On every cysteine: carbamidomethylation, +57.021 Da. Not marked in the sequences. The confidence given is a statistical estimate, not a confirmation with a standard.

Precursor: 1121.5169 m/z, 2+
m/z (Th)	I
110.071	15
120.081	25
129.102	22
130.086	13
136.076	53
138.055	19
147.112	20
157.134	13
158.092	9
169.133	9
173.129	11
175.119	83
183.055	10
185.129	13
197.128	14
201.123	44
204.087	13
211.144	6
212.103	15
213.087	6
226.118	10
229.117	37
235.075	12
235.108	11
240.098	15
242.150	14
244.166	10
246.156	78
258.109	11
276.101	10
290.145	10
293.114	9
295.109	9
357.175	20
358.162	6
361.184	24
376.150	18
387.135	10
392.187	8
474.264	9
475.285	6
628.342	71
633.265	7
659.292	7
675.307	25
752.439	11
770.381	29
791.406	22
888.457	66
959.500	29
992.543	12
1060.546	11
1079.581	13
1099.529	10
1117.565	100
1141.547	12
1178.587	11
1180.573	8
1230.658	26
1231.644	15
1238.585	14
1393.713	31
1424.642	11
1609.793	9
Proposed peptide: DLEQM(ox)SEYLGTAPVW(diox)LDAR [very likely]
Modified residues: oxidation on M5 and dioxidation on W15
Molecular formula: C97H148N24O35S
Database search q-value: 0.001
Neutral mass: 2241.019 Da
Order not shown by the fragments: D1-L2, Q4-M5, S6-E7, V14-W15
Assignments: imm Y = 136.076, y1-NH3 = 158.092, int(PV-CO) = 169.133, y1 = 175.119, int(PV) = 197.128, a2 = 201.123, b2 = 229.117, int(M(ox)S) = 235.075, int(EQ-H2O) = 240.098, y2 = 246.156, int(EQ) = 258.109, int(QM(ox)) = 276.101, int(EY) = 293.114, b3 = 358.162, y3 = 361.184, y4 = 474.264, b5 = 633.265, y5-NH3 = 675.307, y6 = 791.406, y7 = 888.457, y8 = 959.500, y9 = 1060.546, y10 = 1117.565, y11 = 1230.658, y12 = 1393.713, y14 = 1609.793

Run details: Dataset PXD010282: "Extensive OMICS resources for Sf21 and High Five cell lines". The study covers Spodoptera frugiperda and Trichoplusia ni. Recorded for this sample: strain: Sf21; material: cells; extract: tryptic peptides, high pH reversed-phase prefractionated; method: MaxQuant Andromeda peak list, HCD FTMS. Digestion was done with trypsin. Peaks come from MaxQuant's processed lists, in which most multiply charged fragments are given as 1+.